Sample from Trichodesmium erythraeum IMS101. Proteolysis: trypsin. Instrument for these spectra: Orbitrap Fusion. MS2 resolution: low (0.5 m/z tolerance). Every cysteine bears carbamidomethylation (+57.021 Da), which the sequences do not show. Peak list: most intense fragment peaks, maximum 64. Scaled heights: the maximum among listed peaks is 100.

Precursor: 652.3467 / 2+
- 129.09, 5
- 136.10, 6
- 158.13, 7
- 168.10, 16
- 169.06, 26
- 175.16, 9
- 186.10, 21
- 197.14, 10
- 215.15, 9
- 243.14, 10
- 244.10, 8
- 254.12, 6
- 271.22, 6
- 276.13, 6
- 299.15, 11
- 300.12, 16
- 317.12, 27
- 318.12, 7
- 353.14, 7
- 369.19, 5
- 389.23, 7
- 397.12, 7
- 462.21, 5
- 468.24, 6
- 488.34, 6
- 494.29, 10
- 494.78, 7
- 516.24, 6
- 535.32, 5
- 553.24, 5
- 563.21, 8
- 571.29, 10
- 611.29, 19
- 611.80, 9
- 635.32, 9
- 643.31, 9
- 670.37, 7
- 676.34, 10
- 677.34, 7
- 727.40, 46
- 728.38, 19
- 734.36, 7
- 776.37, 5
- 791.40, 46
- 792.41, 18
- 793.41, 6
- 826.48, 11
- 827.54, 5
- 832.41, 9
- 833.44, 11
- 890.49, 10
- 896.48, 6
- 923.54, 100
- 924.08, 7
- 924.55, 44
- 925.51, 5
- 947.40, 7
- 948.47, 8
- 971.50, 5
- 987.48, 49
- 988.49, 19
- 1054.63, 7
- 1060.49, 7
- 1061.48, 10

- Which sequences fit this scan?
  * QGMPVGVM[Oxidation]VTLR 0.99

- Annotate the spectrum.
  175.16 y1 | 389.23 y3 | 488.34 y4 | 635.32 y5 | 734.36 y6 | 791.40 y7 | 890.49 y8 | 987.48 y9 | 494.29 y9++ | 186.10 b2 | 317.12 b3 | 271.22 y2-NH3 | 168.10 b2-H2O | 169.06 b2-NH3 | 299.15 b3-H2O | 300.12 b3-NH3 | 397.12 b4-NH3 | 553.24 b6-NH3 | 643.31 prec-H2O++ | 792.41 y7 13C | 988.49 y9 13C

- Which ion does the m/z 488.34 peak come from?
  The ion at m/z 488.34 is y4, corresponding to the last 4 residues (VTLR), charge 1+.

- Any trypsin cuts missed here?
  There are none.

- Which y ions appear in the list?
  y1, y3, y4, y5, y6, y7, y8 and y9.